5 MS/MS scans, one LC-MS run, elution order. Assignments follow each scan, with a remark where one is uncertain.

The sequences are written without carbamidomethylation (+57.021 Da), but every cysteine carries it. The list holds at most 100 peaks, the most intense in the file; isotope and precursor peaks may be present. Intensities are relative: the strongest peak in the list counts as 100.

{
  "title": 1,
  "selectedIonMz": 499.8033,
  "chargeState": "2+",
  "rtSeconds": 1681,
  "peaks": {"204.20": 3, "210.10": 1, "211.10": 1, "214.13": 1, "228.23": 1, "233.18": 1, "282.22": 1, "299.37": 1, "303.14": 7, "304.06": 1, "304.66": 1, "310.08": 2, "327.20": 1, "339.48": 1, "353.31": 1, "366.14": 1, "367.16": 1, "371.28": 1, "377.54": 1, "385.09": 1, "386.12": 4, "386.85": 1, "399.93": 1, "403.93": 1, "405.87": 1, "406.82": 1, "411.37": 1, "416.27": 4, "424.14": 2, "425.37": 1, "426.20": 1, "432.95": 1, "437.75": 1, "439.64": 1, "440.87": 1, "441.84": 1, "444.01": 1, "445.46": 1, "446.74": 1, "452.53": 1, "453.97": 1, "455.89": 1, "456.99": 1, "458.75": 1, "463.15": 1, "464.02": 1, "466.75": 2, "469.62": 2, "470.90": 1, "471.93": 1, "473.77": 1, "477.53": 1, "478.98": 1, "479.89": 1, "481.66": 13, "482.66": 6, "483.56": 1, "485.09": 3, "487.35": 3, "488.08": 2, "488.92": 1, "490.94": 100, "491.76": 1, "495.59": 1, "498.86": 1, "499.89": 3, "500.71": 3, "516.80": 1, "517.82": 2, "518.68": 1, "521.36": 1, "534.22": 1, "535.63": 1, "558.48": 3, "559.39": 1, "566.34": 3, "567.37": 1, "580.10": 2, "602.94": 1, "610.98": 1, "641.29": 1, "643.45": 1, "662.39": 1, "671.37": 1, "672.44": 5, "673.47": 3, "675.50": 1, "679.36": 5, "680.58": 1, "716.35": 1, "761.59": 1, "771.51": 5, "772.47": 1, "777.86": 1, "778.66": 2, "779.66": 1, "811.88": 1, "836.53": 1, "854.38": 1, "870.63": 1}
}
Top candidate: QVVNAAIVGK (confidence 99%)
Modifications: none
Protein match: Kelch repeat-containing protein (ACA1_233440, L8H3E5)
Matched peaks: y2 204.20 | y3 303.14 | y4 416.27 | y5 487.35 | y6 558.48 | y7 672.44 | y8 771.51 | b3-NH3 310.08 | b4-NH3 424.14 | b6-NH3 566.34 | b7-NH3 679.36 | p-H2O++ 490.94 | y6 iso1 559.39 | b6-NH3 iso1 567.37 | y7 iso1 673.47 | y8 iso1 772.47

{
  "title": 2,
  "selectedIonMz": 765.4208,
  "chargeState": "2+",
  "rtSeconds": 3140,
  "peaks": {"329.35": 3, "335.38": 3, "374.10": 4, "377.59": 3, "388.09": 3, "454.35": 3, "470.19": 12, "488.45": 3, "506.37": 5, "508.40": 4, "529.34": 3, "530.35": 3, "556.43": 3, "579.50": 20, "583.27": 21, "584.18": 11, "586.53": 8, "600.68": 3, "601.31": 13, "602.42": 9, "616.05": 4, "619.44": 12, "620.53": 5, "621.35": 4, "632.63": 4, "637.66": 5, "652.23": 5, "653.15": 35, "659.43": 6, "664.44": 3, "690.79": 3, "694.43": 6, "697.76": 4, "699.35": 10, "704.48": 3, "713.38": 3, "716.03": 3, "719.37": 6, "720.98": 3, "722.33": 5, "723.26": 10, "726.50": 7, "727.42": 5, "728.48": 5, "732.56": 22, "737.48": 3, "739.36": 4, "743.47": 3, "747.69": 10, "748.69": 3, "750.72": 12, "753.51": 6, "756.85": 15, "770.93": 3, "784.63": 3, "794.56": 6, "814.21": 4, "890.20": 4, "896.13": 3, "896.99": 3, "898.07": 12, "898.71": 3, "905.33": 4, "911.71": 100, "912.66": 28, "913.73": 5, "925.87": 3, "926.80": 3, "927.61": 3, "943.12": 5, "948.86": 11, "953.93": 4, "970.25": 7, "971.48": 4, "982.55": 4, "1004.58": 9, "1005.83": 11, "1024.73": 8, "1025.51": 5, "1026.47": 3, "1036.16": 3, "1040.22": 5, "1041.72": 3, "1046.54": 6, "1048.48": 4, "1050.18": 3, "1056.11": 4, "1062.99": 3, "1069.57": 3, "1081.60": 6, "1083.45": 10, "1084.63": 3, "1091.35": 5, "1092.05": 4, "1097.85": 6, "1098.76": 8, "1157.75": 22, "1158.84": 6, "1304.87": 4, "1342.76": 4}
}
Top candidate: EQFTIPEVGVALAR (confidence 35%); else anything else (confidence 65%)
Matched peaks: y5 529.34 | y6 586.53 | y9 911.71 | y10 1024.73 | b4 506.37 | b5 619.44 | b4-H2O 488.45 | b5-H2O 601.31 | b6-NH3 699.35 | p-H2O++ 756.85 | b5 iso1 620.53 | y9 iso1 912.66

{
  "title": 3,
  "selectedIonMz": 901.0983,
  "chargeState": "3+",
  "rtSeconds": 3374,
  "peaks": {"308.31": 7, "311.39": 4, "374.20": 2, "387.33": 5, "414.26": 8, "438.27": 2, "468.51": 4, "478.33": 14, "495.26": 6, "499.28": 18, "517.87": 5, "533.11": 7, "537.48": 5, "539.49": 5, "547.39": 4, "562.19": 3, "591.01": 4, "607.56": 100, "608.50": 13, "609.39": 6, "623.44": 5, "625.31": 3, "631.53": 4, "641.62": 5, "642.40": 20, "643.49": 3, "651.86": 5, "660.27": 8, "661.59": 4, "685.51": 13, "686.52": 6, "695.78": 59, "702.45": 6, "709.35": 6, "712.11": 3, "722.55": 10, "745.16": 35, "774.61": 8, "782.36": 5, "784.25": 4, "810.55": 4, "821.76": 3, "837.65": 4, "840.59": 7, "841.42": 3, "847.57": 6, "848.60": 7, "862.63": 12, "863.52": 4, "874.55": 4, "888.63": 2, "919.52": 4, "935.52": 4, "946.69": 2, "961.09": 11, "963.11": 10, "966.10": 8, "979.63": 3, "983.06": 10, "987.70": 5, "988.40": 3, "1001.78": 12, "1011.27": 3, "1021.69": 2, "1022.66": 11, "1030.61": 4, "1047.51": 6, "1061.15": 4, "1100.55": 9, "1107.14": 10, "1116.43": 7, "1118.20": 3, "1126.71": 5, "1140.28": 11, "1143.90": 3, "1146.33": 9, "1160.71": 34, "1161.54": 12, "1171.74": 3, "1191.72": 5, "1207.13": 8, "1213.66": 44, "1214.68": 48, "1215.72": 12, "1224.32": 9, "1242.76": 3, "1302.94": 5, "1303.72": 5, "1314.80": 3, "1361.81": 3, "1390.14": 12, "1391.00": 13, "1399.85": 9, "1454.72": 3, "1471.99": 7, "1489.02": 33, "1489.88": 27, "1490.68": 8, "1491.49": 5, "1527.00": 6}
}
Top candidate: VLVGVSSTENQFGAVPEFPCCTFR (confidence 70%); else anything else (confidence 30%)
Matched peaks: y6 840.59 | y7 987.70 | y9 1213.66 | y9++ 607.56 | y17++ 1030.61 | b5 468.51 | b7 642.40 | b12++ 631.53 | b13++ 660.27 | b14++ 695.78 | b15 1489.02 | b15++ 745.16 | b21++ 1140.28 | b6-H2O 537.48 | b7 iso1 643.49 | y6 iso1 841.42 | b15 iso1 1489.88

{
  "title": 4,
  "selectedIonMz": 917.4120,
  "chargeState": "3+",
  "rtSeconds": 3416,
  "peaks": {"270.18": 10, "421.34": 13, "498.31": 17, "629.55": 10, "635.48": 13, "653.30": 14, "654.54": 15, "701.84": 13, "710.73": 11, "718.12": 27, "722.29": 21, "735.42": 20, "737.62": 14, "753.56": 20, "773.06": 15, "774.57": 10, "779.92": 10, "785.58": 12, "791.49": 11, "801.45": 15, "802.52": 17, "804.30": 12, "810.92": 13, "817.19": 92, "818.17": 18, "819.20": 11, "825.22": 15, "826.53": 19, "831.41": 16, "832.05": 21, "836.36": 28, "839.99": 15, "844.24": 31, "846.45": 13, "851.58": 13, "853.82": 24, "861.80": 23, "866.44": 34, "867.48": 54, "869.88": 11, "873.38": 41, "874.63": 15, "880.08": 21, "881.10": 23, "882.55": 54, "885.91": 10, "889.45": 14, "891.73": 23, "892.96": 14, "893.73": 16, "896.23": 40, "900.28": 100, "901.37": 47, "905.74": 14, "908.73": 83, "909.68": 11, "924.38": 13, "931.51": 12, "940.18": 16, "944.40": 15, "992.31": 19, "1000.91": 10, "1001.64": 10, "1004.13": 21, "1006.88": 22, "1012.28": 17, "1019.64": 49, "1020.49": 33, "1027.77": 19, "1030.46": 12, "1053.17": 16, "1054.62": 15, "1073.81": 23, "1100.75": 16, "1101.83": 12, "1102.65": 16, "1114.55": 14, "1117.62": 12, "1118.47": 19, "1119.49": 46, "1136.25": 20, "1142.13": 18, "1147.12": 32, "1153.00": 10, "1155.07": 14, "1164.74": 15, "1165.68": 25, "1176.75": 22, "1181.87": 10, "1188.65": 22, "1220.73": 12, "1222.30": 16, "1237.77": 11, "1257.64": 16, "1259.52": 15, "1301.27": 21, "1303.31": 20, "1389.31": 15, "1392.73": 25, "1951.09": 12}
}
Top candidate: FITTTEVNIVPDTMPFAPCGDHCQ (confidence 80%); else anything else (confidence 20%)
Matched peaks: y7 873.38 | y8 944.40 | y10 1188.65 | y12++ 710.73 | y14++ 817.19 | y15++ 866.44 | b9 1019.64 | b7-H2O 774.57 | b8-NH3 889.45 | b9-H2O 1001.64 | b10-H2O 1100.75 | b14-H2O++ 773.06 | b9 iso1 1020.49 | b10-H2O iso1 1101.83

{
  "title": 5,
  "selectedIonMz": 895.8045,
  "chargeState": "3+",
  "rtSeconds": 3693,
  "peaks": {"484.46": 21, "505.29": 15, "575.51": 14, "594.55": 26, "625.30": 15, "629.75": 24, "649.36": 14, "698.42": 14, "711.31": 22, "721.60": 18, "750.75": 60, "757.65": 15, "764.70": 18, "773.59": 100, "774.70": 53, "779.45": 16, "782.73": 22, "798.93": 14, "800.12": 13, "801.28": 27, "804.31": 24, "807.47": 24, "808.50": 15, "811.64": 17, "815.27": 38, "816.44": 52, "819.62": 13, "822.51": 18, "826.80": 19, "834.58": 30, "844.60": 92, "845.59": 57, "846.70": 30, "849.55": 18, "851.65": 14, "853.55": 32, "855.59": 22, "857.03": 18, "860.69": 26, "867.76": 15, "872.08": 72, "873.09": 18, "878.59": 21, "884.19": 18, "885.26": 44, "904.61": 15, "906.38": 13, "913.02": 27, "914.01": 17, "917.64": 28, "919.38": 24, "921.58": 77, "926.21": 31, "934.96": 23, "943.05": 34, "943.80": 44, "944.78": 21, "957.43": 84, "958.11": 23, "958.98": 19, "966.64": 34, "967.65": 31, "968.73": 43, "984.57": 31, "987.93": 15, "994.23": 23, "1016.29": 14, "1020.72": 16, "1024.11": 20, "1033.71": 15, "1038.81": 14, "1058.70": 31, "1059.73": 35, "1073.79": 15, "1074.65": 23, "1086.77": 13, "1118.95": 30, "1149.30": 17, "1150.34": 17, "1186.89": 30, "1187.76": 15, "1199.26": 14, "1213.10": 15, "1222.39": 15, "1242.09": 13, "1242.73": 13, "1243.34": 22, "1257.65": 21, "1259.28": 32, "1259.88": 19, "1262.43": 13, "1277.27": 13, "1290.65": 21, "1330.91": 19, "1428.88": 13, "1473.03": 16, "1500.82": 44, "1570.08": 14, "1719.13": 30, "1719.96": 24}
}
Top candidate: FLEIHYNPLGDEAQDVAPIIFVGK (confidence 90%)
Modifications: none
Protein match: Leucine aminopeptidase 3, putative (ACA1_369160, L8GY57)
Matched peaks: y7 773.59 | y8 844.60 | y9 943.80 | y10 1058.70 | y11 1186.89 | y12++ 629.75 | y17++ 885.26 | b7 917.64 | b12 1428.88 | b13++ 750.75 | b15++ 872.08 | b16++ 921.58 | b17++ 957.43 | b20++ 1118.95 | y7 iso1 774.70 | y8 iso1 845.59 | y9 iso1 944.78 | y11 iso1 1187.76

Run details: Sample source (organism): Acanthamoeba castellanii. EVs isolated from cell-free PYG culture medium by centrifugation and exosome isolation reagent; 10 µg protein reduced, alkylated, trypsin digested in solution, desalted; nanoLC-LTQ-Orbitrap, CID, label-free. Sample details: strain: ATCC 30010; material: extracellular vesicles from culture supernatant; medium: PYG medium (proteose peptone yeast extract glucose); extract: exosome-like vesicle protein, trypsin digest, desalted. The peptides come from proteins digested with trypsin. Instrument: LTQ Orbitrap (fragmentation by CID). Fragment tolerance: 0.5 m/z.